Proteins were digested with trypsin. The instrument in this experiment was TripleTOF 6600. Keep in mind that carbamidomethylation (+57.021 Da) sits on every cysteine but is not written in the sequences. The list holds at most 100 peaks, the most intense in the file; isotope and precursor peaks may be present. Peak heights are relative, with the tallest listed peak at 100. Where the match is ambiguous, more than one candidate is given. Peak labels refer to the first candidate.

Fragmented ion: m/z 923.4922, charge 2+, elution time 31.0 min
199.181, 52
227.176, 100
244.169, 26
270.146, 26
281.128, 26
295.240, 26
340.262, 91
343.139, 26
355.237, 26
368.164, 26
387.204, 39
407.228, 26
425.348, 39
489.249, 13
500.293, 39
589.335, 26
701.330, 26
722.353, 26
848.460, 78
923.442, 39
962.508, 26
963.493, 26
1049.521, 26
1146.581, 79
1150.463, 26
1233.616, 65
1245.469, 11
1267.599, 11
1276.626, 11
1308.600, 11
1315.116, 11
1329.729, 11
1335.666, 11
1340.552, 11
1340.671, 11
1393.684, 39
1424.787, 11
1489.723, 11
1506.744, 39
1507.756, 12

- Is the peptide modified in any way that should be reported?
  No reportable modification.

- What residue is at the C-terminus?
  That is lysine (K).

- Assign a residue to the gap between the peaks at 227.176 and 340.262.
  Observed 113.086, residue mass 113.084, matched to leucine or isoleucine (L/I).

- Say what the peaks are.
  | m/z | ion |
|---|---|
| 244.169 | y2 |
| 407.228 | y3 |
| 848.460 | y8 |
| 962.508 | y9 |
| 1049.521 | y10 |
| 1146.581 | y11 |
| 1233.616 | y12 |
| 1506.744 | y14 |
| 227.176 | b2 |
| 340.262 | b3 |
| 1340.671 | b13 |
| 1489.723 | y14-NH3 |
| 199.181 | a2 |
| 387.204 | int. ILC |
| 500.293 | int. LILC |
| 1507.756 | y14 isotope |

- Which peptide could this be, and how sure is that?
  LLILCSPSNPTGSVYPK [0.98]

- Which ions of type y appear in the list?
  y2, y3, y8, y9, y10, y11, y12 and y14.

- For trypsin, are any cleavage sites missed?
  No.